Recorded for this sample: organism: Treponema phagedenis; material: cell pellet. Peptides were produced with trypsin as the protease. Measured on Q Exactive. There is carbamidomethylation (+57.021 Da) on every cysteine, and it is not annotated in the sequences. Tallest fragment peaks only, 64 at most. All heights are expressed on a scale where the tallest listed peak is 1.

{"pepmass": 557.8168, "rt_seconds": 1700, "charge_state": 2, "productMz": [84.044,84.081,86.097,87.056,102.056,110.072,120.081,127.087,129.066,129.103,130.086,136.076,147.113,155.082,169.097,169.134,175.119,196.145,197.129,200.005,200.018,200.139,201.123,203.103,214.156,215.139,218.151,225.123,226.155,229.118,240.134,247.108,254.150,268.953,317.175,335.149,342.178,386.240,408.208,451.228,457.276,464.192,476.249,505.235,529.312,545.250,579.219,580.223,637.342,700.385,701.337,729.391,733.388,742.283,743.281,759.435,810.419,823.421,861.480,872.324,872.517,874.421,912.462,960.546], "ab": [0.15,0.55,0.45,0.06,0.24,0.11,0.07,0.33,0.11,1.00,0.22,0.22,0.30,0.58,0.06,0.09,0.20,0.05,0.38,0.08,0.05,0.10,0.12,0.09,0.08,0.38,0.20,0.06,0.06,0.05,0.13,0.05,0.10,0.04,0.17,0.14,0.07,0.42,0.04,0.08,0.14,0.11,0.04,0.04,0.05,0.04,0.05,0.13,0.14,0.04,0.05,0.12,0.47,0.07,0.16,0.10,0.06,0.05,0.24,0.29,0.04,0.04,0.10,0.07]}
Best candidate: GPVKFEAPAAK
Reliability: very high, 99%
Modified residues: none
Calculated monoisotopic mass: 1113.6182 Da
Error: +0.7 ppm
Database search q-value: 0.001
Protein: Oxaloacetate decarboxylase alpha chain (oadA, A0A0B7GW12)
Observed mass: 1113.619 Da
Peaks accounted for: imm(E-H2O) 84.044 | imm(K-NH3) 84.081 | imm(E) 102.056 | imm(F) 120.081 | a2 127.087 | y1-H2O 129.103 | y1-NH3 130.086 | y1 147.113 | b2 155.082 | y2-H2O 200.139 | y2-NH3 201.123 | y2 218.151 | a3 226.155 | internal APA 240.134 | b3 254.150 | y4 386.240 | y5 457.276 | b10-NH3²⁺ 476.249 | b5 529.312 | b7 729.391 | y7 733.388 | y8 861.480 | y9 960.546